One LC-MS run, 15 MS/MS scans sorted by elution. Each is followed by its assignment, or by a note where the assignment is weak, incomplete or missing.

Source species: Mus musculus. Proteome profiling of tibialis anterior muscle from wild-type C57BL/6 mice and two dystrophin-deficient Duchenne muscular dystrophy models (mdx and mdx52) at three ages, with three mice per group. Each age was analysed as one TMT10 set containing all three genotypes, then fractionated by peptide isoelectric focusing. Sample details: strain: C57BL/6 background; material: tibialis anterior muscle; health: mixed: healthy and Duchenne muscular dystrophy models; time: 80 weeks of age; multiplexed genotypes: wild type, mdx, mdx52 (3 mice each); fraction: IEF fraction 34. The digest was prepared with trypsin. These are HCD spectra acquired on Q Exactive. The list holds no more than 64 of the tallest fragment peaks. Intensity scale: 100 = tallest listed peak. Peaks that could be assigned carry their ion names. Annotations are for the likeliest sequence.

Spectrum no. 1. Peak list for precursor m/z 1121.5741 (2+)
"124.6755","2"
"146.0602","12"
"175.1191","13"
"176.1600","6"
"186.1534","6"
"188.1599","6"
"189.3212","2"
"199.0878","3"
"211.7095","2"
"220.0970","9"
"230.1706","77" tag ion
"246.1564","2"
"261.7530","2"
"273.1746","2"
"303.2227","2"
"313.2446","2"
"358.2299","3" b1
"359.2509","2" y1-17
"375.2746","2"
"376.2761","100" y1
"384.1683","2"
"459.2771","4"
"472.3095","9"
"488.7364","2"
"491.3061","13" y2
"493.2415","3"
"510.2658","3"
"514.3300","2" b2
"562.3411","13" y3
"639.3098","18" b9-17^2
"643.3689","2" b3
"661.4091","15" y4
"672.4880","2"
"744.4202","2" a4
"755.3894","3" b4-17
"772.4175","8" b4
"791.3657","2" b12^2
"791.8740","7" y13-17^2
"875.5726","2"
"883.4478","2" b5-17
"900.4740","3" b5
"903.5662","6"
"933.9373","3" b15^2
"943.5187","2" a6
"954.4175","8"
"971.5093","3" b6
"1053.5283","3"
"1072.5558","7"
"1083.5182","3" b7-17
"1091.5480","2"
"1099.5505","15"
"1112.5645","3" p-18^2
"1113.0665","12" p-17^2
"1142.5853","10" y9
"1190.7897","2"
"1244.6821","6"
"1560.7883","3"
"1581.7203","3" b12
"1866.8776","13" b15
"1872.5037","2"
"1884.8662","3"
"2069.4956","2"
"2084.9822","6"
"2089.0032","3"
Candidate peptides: {"(tmt)-QREEQAEPD(-h2o)GTEVADK(tmt)": 0.65, "(tmt)-QREEQAEPDGT(-h2o)EVADK(tmt)": 0.10, "(tmt)-QREEQAEPDGTE(-h2o)VADK(tmt)": 0.10}

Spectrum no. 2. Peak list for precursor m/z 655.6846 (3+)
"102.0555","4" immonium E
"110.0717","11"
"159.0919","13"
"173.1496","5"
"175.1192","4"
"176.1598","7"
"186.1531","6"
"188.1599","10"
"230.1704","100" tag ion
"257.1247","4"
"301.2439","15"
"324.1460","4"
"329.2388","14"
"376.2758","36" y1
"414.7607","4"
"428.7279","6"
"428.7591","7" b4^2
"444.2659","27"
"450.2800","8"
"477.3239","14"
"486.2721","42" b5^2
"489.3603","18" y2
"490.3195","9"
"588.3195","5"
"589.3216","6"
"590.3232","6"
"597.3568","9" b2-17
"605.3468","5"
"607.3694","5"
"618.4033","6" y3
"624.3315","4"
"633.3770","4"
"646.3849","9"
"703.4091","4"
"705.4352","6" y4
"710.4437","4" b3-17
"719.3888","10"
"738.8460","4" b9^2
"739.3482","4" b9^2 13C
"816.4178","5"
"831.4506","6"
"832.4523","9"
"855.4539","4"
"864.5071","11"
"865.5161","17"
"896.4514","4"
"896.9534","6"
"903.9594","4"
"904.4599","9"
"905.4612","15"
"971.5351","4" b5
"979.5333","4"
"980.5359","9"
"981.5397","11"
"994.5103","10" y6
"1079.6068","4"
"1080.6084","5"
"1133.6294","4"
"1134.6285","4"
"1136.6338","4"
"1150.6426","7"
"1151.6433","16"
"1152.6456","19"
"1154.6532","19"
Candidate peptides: {"(tmt)-RK(succ)LEDEC(cam)SELK(tmt)": 0.90}
Mods: a TMT 6/10/11-plex tag on the N-terminus, succinylation on K2, carbamidomethylation on C7 and a TMT 6/10/11-plex tag on K11
Monoisotopic mass: 1964.0290 Da
Bonds covered: 6 of 10
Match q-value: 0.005
Order not fixed by the main ion series: R1-E4, E6-C7

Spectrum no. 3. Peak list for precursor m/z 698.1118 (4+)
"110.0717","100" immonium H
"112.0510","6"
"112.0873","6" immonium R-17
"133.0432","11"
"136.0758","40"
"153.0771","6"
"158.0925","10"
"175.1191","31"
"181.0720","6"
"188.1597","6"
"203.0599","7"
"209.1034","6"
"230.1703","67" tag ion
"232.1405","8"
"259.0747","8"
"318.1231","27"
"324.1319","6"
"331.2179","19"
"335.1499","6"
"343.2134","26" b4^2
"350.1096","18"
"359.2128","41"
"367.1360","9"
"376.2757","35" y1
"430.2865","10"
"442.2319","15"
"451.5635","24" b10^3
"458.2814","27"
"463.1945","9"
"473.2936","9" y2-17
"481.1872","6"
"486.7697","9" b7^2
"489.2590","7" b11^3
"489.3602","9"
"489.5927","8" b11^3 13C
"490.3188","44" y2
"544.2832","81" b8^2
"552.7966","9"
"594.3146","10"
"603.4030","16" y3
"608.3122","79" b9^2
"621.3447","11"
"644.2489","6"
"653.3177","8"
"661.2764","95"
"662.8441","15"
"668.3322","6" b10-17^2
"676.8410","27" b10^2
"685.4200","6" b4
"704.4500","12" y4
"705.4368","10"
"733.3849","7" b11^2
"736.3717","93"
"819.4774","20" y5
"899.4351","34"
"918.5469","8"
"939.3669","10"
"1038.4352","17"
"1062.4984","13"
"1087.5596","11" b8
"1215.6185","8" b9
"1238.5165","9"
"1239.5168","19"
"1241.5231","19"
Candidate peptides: {"(tmt)-ARLDSAEDQHLVEM(ox)EDTLNK(tmt) as its M+1 isotope": 0.99}
Mods: a TMT 6/10/11-plex tag on the N-terminus, oxidation on M14 and a TMT 6/10/11-plex tag on K20
Monoisotopic mass: 2787.4115 Da
Bonds covered: 11 of 19
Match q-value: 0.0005
Protein's organism: Mus musculus
Order not fixed by the main ion series: A1-D4, S5-E7, V12-E15

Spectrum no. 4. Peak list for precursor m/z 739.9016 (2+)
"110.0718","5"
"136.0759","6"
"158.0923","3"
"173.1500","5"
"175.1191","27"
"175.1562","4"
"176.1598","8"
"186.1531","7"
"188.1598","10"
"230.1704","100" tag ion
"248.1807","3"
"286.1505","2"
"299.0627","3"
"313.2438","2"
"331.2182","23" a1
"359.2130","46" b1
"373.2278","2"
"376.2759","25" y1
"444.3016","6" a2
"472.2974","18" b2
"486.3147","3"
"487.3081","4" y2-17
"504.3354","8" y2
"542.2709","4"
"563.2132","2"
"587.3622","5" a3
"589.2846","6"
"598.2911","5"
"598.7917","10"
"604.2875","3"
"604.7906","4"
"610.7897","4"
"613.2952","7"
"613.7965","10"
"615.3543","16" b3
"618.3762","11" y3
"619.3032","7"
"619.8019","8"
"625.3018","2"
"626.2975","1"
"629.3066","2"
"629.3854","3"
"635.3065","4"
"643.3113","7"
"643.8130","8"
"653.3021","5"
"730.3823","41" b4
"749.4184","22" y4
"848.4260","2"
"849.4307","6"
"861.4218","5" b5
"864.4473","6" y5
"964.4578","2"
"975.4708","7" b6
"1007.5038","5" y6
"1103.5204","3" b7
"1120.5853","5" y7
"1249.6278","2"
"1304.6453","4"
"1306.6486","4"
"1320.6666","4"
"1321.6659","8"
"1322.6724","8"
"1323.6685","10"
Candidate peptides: {"(tmt)-ELE(me)DMNQK(tmt)": 0.90}
Mods: a TMT 6/10/11-plex tag on the N-terminus, methylation on E3 and a TMT 6/10/11-plex tag on K8
Monoisotopic mass: 1477.7852 Da
Bonds covered: 7 of 7
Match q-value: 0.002
Protein's organism: Mus musculus
Order not fixed by the main ion series: none

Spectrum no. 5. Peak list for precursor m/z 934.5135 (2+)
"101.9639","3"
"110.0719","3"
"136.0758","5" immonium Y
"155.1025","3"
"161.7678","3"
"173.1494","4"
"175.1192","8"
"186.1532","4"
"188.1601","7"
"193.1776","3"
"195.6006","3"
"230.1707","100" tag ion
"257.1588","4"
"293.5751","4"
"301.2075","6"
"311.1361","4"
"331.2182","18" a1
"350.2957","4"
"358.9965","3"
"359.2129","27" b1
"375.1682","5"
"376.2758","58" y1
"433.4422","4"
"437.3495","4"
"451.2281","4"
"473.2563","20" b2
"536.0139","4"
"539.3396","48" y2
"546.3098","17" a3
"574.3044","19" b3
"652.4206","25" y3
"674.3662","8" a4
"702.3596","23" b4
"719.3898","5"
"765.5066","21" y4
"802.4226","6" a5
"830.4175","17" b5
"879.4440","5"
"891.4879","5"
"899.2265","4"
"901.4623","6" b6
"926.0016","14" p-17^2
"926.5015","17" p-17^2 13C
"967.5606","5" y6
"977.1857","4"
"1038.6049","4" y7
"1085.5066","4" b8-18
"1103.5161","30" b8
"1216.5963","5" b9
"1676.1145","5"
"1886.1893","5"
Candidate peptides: {"(tmt)-Q(deam)NTQQASDILYK(tmt)": 0.98}
Mods: a TMT 6/10/11-plex tag on the N-terminus, deamidation on Q1 and a TMT 6/10/11-plex tag on K12
Monoisotopic mass: 1867.0093 Da
Bonds covered: 10 of 11
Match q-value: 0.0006
Protein's organism: Mus musculus
Order not fixed by the main ion series: S7-D8

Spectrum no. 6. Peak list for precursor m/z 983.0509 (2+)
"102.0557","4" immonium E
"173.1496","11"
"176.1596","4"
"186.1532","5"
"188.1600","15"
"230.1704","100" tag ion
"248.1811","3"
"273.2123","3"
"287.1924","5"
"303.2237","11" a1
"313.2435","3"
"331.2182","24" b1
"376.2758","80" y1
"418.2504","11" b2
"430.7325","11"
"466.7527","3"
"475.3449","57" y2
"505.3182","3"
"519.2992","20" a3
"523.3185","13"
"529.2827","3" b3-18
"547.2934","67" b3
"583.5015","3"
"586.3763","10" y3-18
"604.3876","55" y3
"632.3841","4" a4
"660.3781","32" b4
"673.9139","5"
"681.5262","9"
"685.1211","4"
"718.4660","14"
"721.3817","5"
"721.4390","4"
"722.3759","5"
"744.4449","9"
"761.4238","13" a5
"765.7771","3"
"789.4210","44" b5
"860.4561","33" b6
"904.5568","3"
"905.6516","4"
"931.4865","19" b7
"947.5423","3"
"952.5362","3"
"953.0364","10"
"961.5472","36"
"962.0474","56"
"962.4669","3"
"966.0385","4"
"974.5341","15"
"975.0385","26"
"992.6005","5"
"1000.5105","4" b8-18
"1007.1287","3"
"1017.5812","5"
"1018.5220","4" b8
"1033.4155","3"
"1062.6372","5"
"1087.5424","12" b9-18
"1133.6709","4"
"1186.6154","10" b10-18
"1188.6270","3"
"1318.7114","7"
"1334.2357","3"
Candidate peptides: {"(tmt)-TSELEAASSVREVK(tmt) as its M+1 isotope": 0.90}
Mods: a TMT 6/10/11-plex tag on the N-terminus and a TMT 6/10/11-plex tag on K14
Monoisotopic mass: 1963.0992 Da
Bonds covered: 11 of 13
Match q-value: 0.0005
Protein's organism: Mus musculus
Order not fixed by the main ion series: S9-R11

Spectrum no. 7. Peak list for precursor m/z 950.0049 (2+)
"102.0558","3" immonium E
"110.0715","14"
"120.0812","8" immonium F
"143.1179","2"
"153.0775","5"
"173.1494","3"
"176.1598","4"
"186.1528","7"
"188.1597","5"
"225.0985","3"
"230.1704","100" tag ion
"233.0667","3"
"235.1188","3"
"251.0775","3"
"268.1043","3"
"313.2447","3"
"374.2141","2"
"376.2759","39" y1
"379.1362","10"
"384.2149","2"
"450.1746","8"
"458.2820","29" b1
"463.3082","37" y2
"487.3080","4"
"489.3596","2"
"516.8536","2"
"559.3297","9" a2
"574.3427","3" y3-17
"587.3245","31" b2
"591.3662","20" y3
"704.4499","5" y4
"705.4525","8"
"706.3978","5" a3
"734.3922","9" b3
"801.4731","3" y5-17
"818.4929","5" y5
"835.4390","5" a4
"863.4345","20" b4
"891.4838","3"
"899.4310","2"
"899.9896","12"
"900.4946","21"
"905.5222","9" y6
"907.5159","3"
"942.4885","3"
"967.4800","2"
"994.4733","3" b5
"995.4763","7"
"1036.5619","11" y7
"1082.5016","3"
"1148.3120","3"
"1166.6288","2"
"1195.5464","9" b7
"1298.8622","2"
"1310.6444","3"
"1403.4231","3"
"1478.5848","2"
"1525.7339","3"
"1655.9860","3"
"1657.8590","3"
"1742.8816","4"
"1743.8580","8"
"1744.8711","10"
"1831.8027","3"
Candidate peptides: {"(tmt)-K(succ)EFEMSNLQSK(tmt)": 0.90}
Mods: a TMT 6/10/11-plex tag on the N-terminus, succinylation on K1 and a TMT 6/10/11-plex tag on K11
Monoisotopic mass: 1897.9861 Da
Bonds covered: 10 of 10
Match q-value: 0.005
Order not fixed by the main ion series: none

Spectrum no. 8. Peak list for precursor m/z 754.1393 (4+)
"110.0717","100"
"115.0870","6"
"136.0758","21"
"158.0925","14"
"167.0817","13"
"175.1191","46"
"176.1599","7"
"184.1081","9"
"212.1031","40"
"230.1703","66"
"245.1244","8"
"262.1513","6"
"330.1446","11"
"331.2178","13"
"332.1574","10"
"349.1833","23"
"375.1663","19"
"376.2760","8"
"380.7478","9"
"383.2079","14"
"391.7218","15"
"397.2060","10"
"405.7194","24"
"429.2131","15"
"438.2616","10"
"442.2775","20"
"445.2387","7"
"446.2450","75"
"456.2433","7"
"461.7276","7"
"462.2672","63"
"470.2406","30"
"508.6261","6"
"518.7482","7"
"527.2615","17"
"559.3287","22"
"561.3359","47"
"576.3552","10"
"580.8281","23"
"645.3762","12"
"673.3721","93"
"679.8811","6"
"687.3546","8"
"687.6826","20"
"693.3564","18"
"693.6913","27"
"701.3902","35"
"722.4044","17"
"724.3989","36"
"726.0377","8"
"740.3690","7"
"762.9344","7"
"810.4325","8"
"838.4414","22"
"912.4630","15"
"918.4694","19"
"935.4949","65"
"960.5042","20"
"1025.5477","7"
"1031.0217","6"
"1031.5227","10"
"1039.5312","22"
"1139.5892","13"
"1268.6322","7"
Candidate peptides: no peptide assigned

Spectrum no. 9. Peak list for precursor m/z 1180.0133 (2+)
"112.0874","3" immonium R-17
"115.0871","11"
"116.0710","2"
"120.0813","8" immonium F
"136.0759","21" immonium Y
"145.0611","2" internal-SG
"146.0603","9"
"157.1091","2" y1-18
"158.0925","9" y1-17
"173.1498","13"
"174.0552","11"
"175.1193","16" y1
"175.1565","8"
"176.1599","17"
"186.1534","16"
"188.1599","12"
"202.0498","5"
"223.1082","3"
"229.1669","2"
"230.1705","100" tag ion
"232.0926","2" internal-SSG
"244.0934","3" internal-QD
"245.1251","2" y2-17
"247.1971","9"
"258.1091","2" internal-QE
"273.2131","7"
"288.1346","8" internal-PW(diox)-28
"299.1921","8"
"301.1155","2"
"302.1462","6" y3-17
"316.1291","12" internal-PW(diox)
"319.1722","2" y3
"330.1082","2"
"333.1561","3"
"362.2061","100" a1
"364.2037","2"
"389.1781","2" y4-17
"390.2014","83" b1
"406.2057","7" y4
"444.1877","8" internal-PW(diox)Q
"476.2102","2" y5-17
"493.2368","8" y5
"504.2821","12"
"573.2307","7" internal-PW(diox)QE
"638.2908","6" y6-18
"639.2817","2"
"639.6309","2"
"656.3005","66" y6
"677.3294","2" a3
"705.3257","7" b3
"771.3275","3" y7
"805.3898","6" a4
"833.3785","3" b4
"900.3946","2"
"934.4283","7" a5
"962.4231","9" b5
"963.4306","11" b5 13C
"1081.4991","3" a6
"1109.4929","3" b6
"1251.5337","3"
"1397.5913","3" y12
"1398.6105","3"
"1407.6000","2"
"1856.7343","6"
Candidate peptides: {"(tmt)-C(cam)PW(diox)QEFTSYQDYSSGSR": 0.90}
Mods: a TMT 6/10/11-plex tag on the N-terminus, carbamidomethylation on C1 and dioxidation on W3
Monoisotopic mass: 2358.0062 Da
Bonds covered: 11 of 16
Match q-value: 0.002
Protein's organism: Mus musculus
Order not fixed by the main ion series: P2-W3, T7-Q10, G15-S16

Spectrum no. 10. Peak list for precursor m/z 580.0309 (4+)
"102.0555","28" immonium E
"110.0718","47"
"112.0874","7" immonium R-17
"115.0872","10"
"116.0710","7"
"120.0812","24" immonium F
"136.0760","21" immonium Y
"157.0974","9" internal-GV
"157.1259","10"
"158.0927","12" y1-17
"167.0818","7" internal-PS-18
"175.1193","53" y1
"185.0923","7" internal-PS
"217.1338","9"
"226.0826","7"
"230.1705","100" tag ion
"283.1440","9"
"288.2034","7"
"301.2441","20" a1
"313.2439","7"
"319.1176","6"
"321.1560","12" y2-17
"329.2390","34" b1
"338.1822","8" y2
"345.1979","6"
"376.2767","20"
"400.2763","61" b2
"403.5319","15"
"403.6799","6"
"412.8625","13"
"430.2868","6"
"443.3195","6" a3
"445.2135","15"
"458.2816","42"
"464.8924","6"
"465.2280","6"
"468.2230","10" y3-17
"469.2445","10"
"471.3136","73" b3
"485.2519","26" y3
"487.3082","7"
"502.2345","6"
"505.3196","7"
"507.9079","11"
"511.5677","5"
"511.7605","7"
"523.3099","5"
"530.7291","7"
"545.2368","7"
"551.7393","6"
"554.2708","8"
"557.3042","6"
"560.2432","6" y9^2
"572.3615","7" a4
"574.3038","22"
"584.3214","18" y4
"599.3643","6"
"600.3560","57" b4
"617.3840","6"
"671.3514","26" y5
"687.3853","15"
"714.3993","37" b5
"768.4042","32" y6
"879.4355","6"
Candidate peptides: {"(tmt)-VAAENAAGVGEPSEPSVFYR with a calcium ion in place of two protons (+37.947 Da) (unlocalised)": 0.90}
Protein's organism: Mus musculus

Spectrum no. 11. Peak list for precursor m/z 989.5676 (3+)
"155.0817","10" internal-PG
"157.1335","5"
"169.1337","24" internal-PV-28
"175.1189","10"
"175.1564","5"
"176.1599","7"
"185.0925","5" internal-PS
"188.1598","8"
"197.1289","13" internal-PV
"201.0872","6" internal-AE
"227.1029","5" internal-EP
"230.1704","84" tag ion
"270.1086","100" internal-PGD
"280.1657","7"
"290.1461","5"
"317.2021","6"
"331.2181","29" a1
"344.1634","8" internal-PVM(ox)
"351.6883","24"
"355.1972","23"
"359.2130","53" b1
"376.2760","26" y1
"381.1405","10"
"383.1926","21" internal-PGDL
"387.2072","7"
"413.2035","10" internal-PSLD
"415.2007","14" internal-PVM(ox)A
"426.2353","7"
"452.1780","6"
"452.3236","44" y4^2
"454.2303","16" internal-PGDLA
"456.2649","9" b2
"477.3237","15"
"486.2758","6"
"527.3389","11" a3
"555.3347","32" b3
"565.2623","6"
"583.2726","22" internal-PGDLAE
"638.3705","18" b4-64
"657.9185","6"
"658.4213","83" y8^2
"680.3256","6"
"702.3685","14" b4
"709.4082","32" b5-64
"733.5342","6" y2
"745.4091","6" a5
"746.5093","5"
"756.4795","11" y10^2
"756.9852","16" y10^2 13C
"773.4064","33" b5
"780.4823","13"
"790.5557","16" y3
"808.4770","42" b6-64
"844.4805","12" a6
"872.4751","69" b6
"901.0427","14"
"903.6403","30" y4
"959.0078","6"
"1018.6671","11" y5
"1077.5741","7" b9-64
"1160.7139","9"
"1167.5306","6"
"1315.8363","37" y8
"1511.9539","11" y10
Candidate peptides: {"(tmt)-EPVM(ox)AVPGDLAEPVPSLDLGK(tmt)K(tmt) as its M+1 isotope": 0.99}
Mods: a TMT 6/10/11-plex tag on the N-terminus, oxidation on M4, a TMT 6/10/11-plex tag on K21 and a TMT 6/10/11-plex tag on K22
Monoisotopic mass: 2964.6814 Da
Bonds covered: 13 of 21
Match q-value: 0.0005
Protein's organism: Mus musculus
Order not fixed by the main ion series: P7-E12, P13-V14, P15-L17

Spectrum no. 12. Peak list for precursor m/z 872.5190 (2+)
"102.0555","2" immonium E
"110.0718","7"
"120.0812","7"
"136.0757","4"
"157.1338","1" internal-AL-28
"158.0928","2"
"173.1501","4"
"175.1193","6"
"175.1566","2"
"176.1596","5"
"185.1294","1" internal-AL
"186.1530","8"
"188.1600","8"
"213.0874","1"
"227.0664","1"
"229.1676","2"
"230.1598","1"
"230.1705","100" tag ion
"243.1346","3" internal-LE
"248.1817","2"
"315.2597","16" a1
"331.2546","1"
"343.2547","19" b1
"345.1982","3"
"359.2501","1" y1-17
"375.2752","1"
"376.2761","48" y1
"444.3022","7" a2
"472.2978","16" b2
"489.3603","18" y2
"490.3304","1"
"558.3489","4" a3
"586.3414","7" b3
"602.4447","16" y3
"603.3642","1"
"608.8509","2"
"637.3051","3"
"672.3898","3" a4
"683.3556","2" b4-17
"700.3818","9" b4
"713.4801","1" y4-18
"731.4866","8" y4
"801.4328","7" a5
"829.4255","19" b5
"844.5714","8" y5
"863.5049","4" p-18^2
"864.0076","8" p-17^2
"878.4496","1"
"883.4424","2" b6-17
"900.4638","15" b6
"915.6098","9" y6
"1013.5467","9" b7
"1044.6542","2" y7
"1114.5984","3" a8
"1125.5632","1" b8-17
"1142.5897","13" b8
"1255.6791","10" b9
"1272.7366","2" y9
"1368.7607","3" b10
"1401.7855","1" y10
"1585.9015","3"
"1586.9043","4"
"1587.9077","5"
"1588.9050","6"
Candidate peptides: {"(tmt)-LENNEALELLK(tmt)": 0.99}
Mods: a TMT 6/10/11-plex tag on the N-terminus and a TMT 6/10/11-plex tag on K11
Monoisotopic mass: 1743.0184 Da
Bonds covered: 10 of 10
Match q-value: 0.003
Protein's organism: Mus musculus
Order not fixed by the main ion series: none

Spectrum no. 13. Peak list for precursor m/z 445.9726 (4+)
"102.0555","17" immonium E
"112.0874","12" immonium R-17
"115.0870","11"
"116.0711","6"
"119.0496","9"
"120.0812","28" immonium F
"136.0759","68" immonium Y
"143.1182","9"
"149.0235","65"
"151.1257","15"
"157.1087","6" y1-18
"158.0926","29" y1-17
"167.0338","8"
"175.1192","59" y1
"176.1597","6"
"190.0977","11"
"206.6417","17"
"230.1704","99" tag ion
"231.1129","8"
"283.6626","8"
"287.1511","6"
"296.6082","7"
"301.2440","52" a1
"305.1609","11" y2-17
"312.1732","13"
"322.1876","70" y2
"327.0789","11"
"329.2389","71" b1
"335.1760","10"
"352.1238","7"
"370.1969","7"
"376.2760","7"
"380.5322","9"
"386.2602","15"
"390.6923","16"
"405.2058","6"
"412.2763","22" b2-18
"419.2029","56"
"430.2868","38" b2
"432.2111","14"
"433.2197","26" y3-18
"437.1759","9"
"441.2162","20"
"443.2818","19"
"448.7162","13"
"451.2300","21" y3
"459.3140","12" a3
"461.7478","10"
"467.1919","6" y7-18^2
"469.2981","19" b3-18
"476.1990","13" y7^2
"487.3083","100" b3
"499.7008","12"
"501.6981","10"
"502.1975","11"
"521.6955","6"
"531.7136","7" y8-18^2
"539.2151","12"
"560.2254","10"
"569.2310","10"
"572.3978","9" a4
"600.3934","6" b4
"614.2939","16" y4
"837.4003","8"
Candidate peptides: {"(tmt)-VTGLTEGLEYEFR plus a calcium ion in place of two protons (+37.947 Da), site not determined": 0.90}
Protein's organism: Mus musculus

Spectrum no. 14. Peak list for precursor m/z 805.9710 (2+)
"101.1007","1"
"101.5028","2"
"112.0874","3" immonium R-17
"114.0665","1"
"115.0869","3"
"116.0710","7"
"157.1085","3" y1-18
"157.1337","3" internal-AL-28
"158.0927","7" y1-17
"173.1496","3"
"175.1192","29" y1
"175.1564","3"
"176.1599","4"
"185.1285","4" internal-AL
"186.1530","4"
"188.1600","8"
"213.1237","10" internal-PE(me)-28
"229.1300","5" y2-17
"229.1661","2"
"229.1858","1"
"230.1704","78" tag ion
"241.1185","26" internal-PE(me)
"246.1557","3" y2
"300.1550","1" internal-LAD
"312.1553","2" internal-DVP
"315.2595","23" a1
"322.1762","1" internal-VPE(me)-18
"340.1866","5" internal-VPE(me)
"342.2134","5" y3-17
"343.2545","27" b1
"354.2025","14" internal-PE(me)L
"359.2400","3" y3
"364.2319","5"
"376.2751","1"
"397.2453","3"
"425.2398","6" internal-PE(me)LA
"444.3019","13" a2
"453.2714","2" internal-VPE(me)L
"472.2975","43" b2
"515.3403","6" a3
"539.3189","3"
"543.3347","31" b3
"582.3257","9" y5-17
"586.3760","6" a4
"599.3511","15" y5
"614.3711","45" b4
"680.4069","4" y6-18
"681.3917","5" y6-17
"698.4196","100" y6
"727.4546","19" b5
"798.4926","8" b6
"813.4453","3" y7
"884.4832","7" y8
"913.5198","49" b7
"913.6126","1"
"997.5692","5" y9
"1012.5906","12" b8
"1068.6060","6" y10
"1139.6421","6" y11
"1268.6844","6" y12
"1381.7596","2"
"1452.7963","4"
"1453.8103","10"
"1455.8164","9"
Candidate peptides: {"(tmt)-LEAALADVPE(me)LAR": 0.90}
Mods: a TMT 6/10/11-plex tag on the N-terminus and methylation on E10
Monoisotopic mass: 1609.9242 Da
Bonds covered: 11 of 12
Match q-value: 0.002
Order not fixed by the main ion series: P9-E10

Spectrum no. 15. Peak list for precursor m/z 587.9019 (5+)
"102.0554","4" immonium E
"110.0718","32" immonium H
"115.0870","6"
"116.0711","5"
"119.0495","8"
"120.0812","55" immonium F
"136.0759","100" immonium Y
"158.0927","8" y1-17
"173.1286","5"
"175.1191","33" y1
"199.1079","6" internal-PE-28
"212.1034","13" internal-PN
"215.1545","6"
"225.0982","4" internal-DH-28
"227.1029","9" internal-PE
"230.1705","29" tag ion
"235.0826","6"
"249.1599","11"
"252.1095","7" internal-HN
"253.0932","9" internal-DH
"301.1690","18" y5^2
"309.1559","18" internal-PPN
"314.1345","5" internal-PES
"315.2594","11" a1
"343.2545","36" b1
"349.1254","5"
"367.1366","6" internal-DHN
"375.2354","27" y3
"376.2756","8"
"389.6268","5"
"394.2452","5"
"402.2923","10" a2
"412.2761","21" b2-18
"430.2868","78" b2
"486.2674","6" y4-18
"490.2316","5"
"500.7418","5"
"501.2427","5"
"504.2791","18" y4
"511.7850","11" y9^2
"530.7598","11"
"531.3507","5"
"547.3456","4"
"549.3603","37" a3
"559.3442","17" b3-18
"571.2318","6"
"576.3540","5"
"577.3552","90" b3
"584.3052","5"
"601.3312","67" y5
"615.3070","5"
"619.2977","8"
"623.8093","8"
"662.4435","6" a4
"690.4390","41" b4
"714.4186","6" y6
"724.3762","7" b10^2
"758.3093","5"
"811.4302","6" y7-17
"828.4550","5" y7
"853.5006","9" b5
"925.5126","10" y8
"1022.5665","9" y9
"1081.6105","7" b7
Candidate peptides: {"(tmt)-LSFLYLDHNDLESVPPNLPESLR and a calcium ion in place of two protons (+37.947 Da), position not fixed by the fragments": 0.90}
Protein's organism: Mus musculus